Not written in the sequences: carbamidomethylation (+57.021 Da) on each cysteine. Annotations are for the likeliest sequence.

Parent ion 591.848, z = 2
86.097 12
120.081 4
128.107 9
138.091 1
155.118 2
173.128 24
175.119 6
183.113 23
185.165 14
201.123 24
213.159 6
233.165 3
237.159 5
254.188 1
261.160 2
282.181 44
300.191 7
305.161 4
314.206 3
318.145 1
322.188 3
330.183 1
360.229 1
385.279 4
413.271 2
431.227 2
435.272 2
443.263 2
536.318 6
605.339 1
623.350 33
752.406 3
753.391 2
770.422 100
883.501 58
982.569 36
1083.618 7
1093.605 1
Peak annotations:
y1 +R	175.12
y2 +F	322.19
y3 +I	435.27
y4 +T	536.32
y5 +S	623.35
y6 +F	770.42
y7 +I	883.50
y8 +V	982.57
y9 +T	1083.62
b2 +VT	201.12
b3 +V	300.19
b4 +I	413.27
y2-NH3	305.16
y5-H2O	605.34
y6-H2O	752.41
y6-NH3	753.39
b2-H2O	183.11
b3-H2O	282.18
a2	173.13
a4	385.28
int VI-CO	185.17
int VI	213.16
int IF-CO	233.17
int IF	261.16
int TVI	314.21
int VIF	360.23
immonium L/I	86.10
immonium F	120.08
Best match: VTVIFSTIFR
Probability: 99%
Elemental formula: C57H91N13O14; Monoisotopic mass: 1181.6808 Da; Share of listed intensity explained: 95%; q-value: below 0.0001; Source protein: Arp2/3 complex 34 kDa subunit (SMACR_00432, A0A8S8ZUI1); Protein's organism: Sordaria macrospora

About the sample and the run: The biological source of the sample is Sordaria macrospora. Recorded for this sample: strain: R19027 (wild type); genotype: wild type; genome: PRJNA391581; material: mycelium; time: 7 days; medium: BMM liquid medium; method: trypsin digestion, pH 8. Enzyme: trypsin.